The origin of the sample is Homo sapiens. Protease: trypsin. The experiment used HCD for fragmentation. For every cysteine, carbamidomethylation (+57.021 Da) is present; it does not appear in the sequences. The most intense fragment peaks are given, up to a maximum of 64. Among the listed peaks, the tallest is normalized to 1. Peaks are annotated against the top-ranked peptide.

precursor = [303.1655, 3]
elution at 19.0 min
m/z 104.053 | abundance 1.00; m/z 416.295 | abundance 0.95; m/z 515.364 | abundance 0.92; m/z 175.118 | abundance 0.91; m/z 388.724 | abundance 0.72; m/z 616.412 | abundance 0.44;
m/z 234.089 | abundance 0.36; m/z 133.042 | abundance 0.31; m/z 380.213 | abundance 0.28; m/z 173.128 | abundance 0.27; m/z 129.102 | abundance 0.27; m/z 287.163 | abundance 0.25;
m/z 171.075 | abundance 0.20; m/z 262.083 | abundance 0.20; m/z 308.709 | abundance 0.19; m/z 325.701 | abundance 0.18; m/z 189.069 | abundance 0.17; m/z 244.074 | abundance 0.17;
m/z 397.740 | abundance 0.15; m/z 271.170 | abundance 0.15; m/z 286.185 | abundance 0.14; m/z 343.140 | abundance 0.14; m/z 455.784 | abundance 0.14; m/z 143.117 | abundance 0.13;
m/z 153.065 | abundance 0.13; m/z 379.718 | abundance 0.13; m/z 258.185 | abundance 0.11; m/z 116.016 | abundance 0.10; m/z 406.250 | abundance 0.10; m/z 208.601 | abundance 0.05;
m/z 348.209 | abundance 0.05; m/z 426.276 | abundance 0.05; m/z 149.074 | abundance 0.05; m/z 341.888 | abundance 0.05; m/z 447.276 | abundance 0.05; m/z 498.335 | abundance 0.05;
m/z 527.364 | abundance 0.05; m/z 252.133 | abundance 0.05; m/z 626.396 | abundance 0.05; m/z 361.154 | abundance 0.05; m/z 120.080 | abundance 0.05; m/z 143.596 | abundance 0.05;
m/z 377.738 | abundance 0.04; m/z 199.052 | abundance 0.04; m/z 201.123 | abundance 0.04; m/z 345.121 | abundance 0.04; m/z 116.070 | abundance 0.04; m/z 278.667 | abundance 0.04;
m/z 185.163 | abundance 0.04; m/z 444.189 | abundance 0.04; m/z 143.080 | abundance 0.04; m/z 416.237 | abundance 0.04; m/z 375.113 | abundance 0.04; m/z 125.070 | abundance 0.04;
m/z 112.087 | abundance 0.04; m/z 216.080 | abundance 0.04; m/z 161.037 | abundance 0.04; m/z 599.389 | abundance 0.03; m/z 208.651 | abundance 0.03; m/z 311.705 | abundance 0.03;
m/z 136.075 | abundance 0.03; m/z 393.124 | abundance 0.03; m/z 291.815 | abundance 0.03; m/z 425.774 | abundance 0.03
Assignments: y1 +R 175.118 | y3 +IK 416.295 | y3^2 208.651 | y4 +V 515.364 | y4^2 258.185 | y5 +T 616.412 | y5^2 308.709 | y6^2 +C 388.724 | b3 +MCT 393.124 | y2-NH3 286.185 | y2-NH3^2 143.596 | y4-NH3 498.335 | y5-NH3 599.389 | y6-H2O^2 379.718 | y6-NH3^2 380.213 | b3-H2O 375.113 | TV-CO internal 173.128 | TV internal 201.123 | CT-CO internal 234.089 | CT-H2O internal 244.074 | CT internal 262.083 | CTV-H2O internal 343.140 | CTV internal 361.154 | immonium M 104.053 | immonium R-NH3 112.087 | immonium C(cam) 133.042
Assignment: MCTVIKR (prob. 98%)
Theoretical neutral mass: 906.4779 Da
Bonds covered: 5 of 6
Protein: GTP-binding protein 4 (GTPBP4, Q9BZE4)
Residues: 137-143
Taxon: Homo sapiens
Residues whose order the peaks leave open: I5-K6